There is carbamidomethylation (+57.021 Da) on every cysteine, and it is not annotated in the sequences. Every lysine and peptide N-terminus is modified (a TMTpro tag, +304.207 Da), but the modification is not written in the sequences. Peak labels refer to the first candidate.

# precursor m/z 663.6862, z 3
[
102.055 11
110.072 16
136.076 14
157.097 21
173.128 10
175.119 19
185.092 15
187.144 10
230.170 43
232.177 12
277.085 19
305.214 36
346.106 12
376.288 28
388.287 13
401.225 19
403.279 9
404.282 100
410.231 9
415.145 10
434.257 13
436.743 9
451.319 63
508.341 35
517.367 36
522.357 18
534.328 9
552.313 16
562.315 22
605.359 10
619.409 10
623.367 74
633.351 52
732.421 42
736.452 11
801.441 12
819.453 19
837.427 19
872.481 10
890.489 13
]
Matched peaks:
451.319,y1 +K
508.341,y2 +G
623.367,y3 +N[Deamidated]
736.452,y4 +I
434.257,b1 +E
562.315,b2 +Q
633.351,b3 +A
732.421,b4 +V
819.453,b5 +S
890.489,b6 +A
801.441,b5-H2O
872.481,b6-H2O
605.359,a3
277.085,M[Oxidation]E internal
102.055,Imm-E
305.214,intact tag
Ranked matches:
1. EQAVSAM[Oxidation]ESIN[Deamidated]GK, probability 0.99
Mods: oxidation on M7 and deamidation on N11; Calculated monoisotopic mass: 1988.0382 Da; Mass error: -0.7 ppm; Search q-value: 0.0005; Measured neutral mass: 1988.037 Da; Order not fixed by the main ion series: M7-S9

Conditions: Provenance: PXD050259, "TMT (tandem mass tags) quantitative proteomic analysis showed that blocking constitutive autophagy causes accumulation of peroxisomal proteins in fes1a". The biological material was derived from Arabidopsis thaliana. Recorded for this sample: material: seedlings; medium: MS solid medium. Proteins were proteolysed with trypsin. Mass spectrometer Q Exactive HF, fragmentation HCD.